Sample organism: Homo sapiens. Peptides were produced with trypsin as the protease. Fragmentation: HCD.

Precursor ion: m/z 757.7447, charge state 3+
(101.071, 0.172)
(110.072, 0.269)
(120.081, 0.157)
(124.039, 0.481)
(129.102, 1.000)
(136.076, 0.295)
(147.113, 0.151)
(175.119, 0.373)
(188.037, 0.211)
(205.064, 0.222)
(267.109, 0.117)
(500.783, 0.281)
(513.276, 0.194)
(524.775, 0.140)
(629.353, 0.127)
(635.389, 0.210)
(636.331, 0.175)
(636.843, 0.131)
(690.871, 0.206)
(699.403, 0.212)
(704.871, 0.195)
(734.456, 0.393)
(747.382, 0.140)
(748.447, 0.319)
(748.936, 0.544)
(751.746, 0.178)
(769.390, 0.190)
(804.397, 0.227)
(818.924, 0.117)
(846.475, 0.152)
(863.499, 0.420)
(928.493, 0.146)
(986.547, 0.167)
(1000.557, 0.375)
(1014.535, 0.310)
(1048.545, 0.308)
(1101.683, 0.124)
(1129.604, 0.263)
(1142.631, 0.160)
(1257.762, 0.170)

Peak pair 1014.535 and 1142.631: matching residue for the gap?
Spacing 128.096 -> lysine (K), residue mass 128.095.

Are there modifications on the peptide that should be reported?
No modifications to list.

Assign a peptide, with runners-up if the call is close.
AIRDYQGPLKEHEVTIFVR
Probability: 99%

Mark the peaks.
175.12 -> y1 | 635.39 -> y5 | 734.46 -> y6 | 863.50 -> y7 | 1000.56 -> y8 | 500.78 -> y8++ | 1129.60 -> y9 | 629.35 -> y10++ | 747.38 -> b6 | 804.40 -> b7 | 1014.54 -> b9 | 1142.63 -> b10 | 704.87 -> b12++ | 769.39 -> b13++ | 818.92 -> b14++ | 846.48 -> y7-NH3 | 986.55 -> a9 | 751.75 -> prec-H2O+++ | 267.11 -> internal-EH | 101.07 -> Imm-Q | 110.07 -> Imm-H | 120.08 -> Imm-F | 136.08 -> Imm-Y

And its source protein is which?
ATP-citrate synthase (ACLY, P53396), residues 360 to 378.

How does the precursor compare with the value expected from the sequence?
By calculation the m/z is 757.7463, which means an error of -2.1 ppm.

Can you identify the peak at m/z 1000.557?
For m/z 1000.557, the assignment is y8: the last 8 residues (HEVTIFVR), charge 1+.

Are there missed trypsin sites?
The chain stayed uncut after R3 and K10, which makes 2.